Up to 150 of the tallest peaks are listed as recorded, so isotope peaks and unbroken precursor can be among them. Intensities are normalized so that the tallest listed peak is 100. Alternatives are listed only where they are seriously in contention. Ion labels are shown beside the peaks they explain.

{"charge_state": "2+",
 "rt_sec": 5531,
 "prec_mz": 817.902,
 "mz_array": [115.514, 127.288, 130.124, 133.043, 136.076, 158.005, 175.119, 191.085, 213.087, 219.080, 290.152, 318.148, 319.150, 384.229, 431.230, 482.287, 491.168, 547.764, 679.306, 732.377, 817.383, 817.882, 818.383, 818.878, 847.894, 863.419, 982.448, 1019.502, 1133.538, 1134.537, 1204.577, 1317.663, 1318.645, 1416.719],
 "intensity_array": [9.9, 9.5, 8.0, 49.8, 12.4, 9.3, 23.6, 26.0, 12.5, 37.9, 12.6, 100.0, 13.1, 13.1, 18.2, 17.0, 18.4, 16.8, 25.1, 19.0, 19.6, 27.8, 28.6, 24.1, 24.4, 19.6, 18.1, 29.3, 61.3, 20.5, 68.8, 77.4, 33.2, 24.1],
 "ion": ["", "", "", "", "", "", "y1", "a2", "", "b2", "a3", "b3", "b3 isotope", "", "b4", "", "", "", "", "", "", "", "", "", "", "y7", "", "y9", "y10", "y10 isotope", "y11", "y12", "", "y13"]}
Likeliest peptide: M(+15.99)AVLANGVMNSLQDR
Assignment confidence: near certain
Also possible: none found
Modified residues: oxidation on M1
Molecular formula: C66H115N21O23S2
Backbone bonds with an ion: 7 of 14
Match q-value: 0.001
Protein: ADP-ribosylation factor GTPase-activating protein 2 (ARFGAP2, Q8N6H7)
Location: 503-517
Protein's organism: Homo sapiens

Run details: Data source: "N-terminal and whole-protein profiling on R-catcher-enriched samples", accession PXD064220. The analysed material came from Homo sapiens. The sample: material: cell line lysate, R-catcher-enriched proteins; treatment: R-catcher pull-down (N-terminal arginylation binder); extract: whole-protein tryptic digest, high-pH RPLC fractionated; fraction: high-pH fraction 03. enzyme=trypsin. Which instrument and fragmentation? Q Exactive and HCD.